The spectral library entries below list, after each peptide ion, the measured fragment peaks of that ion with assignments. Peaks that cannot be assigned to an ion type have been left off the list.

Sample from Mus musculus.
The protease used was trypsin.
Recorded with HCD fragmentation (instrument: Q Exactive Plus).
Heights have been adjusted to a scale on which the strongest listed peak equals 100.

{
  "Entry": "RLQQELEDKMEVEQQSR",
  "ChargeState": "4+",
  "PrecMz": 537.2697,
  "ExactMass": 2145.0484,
  "peaks": [[175.1187,73,"y1"],[262.1506,35,"y2"],[270.1923,49,"b2"],[390.2090,59,"y3"],[398.2503,78,"b3"],[498.3156,19,"a4"],[501.2402,28,"y4-NH3"],[518.2662,84,"y4"],[526.3090,72,"b4"],[627.3606,22,"a5"],[647.3094,73,"y5"],[655.3508,100,"b5"],[700.8455,25,"b11++"],[746.3723,51,"y6"],[875.4203,46,"y7"],[897.4797,19,"b7"],[1006.4607,48,"y8"],[1012.5048,27,"b8"]]
}
P(correct): 99%

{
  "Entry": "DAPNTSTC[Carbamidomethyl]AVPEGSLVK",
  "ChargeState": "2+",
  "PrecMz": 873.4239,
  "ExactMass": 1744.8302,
  "peaks": [[129.1022,5,"y1-H2O"],[130.0864,5,"y1-NH3"],[147.1126,8,"y1"],[159.0765,2,"a2"],[184.1083,4,"internal-PN-CO"],[187.0712,2,"b2"],[212.1026,32,"internal-PN"],[246.1806,5,"y2"],[284.1233,7,"b3"],[295.1399,7,"internal-PNT-H2O"],[313.1501,24,"internal-PNT"],[359.2625,2,"y3"],[371.1572,5,"internal-PEGS"],[400.1815,4,"internal-PNTS"],[484.2390,5,"internal-PEGSL"],[499.2144,4,"b5"],[503.3185,11,"y5"],[583.3034,10,"internal-PEGSLV"],[632.3584,4,"y6"],[711.4055,5,"y7-H2O"],[729.4134,100,"y7"],[771.3906,2,"y15-H2O++"],[771.8776,6,"y15-NH3++"],[780.3870,4,"y15++"],[780.8904,4,"y15++ 13C"],[828.4816,16,"y8"],[899.5197,9,"y9"],[1059.5472,15,"y10"],[1160.5944,18,"y11"],[1247.6370,18,"y12"],[1348.6740,10,"y13"],[1462.7262,3,"y14"]]
}
P(correct): 99%